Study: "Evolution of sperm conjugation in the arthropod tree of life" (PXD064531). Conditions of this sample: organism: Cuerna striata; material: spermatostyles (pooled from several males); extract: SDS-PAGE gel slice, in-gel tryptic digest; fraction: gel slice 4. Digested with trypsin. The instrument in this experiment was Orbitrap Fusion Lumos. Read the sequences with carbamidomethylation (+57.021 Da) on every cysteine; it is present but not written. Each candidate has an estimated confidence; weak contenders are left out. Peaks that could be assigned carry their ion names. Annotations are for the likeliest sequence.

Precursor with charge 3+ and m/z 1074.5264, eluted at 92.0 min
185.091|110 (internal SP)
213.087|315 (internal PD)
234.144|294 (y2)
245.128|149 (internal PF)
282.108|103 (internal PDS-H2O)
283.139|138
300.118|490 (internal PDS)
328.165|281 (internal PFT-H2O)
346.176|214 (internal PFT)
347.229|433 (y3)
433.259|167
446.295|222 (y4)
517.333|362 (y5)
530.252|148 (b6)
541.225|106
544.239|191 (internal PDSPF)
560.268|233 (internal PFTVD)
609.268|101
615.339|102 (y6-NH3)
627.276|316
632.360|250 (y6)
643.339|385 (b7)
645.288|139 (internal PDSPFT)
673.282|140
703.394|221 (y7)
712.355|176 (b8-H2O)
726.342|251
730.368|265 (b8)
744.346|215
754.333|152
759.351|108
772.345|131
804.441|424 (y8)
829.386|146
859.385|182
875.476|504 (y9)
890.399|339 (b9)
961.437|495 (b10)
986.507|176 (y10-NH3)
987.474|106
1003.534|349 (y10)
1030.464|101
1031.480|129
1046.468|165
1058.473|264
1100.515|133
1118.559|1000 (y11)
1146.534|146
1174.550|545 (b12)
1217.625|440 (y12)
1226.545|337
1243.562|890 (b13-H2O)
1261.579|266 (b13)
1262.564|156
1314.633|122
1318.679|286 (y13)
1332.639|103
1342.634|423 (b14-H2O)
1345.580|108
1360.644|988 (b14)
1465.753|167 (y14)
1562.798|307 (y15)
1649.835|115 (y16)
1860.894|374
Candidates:
  KTDAGGLSCANVSVPDSPFTVDQATADAVLSK | secure
Mods: only the fixed ones
Theoretical neutral mass: 3220.5558 Da
Explained intensity: 74%
Bonds covered: 23 of 31
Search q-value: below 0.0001
Observed mass: 3220.557 Da